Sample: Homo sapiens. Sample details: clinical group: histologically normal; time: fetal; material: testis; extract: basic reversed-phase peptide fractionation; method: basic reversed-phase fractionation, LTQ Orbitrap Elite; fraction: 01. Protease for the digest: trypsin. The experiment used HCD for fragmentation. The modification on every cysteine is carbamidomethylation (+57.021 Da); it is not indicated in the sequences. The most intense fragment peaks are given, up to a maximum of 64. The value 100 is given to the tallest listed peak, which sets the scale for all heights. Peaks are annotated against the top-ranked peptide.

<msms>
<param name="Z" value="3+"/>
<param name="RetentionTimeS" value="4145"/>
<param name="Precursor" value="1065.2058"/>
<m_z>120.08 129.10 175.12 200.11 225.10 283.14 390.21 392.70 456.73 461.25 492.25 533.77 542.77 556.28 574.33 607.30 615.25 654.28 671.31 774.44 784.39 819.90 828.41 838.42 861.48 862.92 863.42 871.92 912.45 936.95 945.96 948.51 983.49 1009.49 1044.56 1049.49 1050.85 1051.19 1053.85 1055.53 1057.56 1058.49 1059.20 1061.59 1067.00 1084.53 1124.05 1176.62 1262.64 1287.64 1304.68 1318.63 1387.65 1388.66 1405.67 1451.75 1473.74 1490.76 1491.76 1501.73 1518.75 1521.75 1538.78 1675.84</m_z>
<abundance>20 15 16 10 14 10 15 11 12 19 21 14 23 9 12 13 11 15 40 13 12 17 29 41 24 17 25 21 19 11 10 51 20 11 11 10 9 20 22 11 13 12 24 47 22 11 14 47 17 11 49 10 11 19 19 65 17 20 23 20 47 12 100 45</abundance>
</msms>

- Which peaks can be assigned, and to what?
  * 120.08 = immonium F
* 175.12 = y1+
* 200.11 = b1+
* 225.10 = internal HS
* 390.21 = y3+
* 392.70 = b6++
* 456.73 = b7++
* 461.25 = y4+
* 492.25 = b8++
* 533.77 = b9-H2O++
* 542.77 = b9++
* 556.28 = b4+
* 574.33 = y5+
* 607.30 = b10-H2O++
* 654.28 = b5-NH3+
* 671.31 = b5+
* 774.44 = y7+
* 784.39 = b6+
* 819.90 = b14-NH3++
* 828.41 = b14++
* 838.42 = y15++
* 861.48 = y8+
* 862.92 = b15-H2O++
* 863.42 = b15-H2O++ iso1
* 871.92 = b15++
* 912.45 = b7+
* 936.95 = b16-NH3++
* 948.51 = y9+
* 983.49 = b8+
* 1009.49 = b17++
* 1044.56 = y10-NH3+
* 1055.53 = y19++
* 1058.49 = b18-NH3++
* 1059.20 = prec-H2O+++
* 1061.59 = y10+
* 1067.00 = b18++
* 1084.53 = b9+
* 1176.62 = y11+
* 1287.64 = y12-NH3+
* 1304.68 = y12+
* 1318.63 = b11+
* 1387.65 = b12-H2O+
* 1388.66 = b12-H2O+ iso1
* 1405.67 = b12+
* 1451.75 = y13+
* 1490.76 = a13+
* 1491.76 = a13+ iso1
* 1501.73 = b13-NH3+
* 1518.75 = b13+
* 1521.75 = y14-NH3+
* 1538.78 = y14+
* 1675.84 = y15+

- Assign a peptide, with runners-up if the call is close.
  [+43.0058]-RQVEDLQATFSSIHSFQDLSSSILAQSR
How sure: almost certain, 99%
Also possible: none in contention

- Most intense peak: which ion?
  The ion y14+ accounts for m/z 1538.78: the last 14 residues (SFQDLSSSILAQSR), charge 1+.